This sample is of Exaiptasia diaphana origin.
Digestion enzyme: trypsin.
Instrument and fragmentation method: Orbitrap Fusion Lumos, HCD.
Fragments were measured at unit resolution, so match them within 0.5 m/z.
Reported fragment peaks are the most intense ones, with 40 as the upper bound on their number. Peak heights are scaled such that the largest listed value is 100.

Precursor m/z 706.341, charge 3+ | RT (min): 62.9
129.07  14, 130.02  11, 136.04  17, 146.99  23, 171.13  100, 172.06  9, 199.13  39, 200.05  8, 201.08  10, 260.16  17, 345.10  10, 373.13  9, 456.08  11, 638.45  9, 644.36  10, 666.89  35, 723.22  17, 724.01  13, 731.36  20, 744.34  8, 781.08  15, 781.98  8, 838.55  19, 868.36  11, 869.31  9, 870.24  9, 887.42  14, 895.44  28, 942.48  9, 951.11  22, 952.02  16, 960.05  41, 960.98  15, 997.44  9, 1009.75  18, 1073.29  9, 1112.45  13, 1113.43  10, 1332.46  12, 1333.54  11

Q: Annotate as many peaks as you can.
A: {"146.99": "y_1+", "260.16": "y_2+", "373.13": "y_3+", "644.36": "y_6+", "731.36": "y_7+", "868.36": "y_8+", "997.44": "y_9+", "1112.45": "y_10+", "638.45": "y_11++", "1332.46": "y_12+", "666.89": "y_12++", "723.22": "y_13++", "781.08": "y_14++", "838.55": "y_15++", "895.44": "y_16++", "960.05": "y_17++", "1009.75": "y_18++", "199.13": "b_2+", "129.07": "y_1-H2O+", "171.13": "a_2+", "136.04": "imm(Y)", "1113.43": "y_10+ isotope", "1333.54": "y_12+ isotope"}

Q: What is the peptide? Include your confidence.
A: {"VVENDDLGYDEHSAEALIK": "near certain"}

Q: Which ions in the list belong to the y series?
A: y1, y2, y3, y6, y7, y8, y9, y10, y11, y12, y13, y14, y15, y16, y17 and y18.

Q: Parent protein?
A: Spectrin beta chain (A0A913X4F3), residues 804 to 822 (other genes whose proteins hold it: 1).

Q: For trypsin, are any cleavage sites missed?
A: No.

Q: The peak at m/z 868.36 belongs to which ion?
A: It is y_8+ at m/z 868.36: the last 8 residues (HSAEALIK), charge 1+.